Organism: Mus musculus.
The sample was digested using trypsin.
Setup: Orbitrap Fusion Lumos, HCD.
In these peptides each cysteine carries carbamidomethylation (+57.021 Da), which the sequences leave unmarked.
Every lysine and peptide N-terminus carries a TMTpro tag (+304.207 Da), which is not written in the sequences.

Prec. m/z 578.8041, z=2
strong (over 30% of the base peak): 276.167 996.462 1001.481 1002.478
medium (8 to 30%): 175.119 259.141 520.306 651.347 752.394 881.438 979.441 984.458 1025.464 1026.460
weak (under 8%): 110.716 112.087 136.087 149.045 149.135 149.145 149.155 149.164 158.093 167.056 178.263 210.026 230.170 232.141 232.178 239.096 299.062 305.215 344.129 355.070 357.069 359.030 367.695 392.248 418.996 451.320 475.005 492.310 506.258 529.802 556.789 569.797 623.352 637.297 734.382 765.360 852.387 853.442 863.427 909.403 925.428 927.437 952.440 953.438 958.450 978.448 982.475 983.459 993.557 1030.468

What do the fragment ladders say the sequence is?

A precursor at m/z 578.8041 with charge 2+ means a neutral mass of 1155.594 Da.

y fragments, read from the C-terminus, starting with one water and one proton (19.018):
y1 175.119: +156.101 = R
y2 276.167: +101.048 = T
y4 506.258: +230.091 = maybe E + T, or M + V; order not shown
y5 637.297: +131.039 = M
y6 765.360: +128.063 = Q
Between the last y ion and the whole peptide (MH+): 391.24 = S with the terminal +304.21

b ions in order from the N-terminus, measured from a proton (1.007):
b1 392.248: +391.241 = S with the terminal +304.21
b2 520.306: +128.058 = Q
b3 651.347: +131.041 = M
b4 752.394: +101.047 = T
b5 881.438: +129.044 = E
MH+ less water exceeds the last b ion by 257.15, corresponding to maybe R + T; order not shown

Assigned peptide SQMTETR, theoretical mass 1155.588 Da.

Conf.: very high, 99%
Peaks accounted for: [(276.167, "y2"), (175.119, "y1"), (881.438, "b5"), (520.306, "b2"), (651.347, "b3"), (752.394, "b4"), (259.141, "y2-NH3"), (392.248, "b1"), (569.797, "precursor-H2O++"), (158.093, "y1-NH3"), (853.442, "a5"), (734.382, "b4-H2O"), (765.360, "y6"), (637.297, "y5"), (506.258, "y4"), (863.427, "b5-H2O"), (305.215, "tag ion"), (623.352, "a3"), (112.087, "imm R-NH3"), (492.310, "a2")]